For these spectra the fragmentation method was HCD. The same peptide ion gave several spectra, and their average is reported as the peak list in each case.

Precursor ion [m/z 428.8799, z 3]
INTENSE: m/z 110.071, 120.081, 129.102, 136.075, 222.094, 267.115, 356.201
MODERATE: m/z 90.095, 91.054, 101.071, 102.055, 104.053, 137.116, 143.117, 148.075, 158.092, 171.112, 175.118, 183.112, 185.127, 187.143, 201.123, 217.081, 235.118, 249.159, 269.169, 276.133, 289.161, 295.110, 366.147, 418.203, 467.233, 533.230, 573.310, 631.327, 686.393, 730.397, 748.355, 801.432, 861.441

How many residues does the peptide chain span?
Residues: 11.

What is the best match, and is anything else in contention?
M(ox)YILSKDEGGR, firm, 99%

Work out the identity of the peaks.
y1 175.118, y3 289.161, y4 418.203, y5 533.230, y5 2+ 267.115, y7 748.355, y8 861.441, y1-NH3 158.092, immonium E 102.055, immonium M 104.053, immonium Y 136.075

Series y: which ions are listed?
y1, y3, y4, y5, y7 and y8.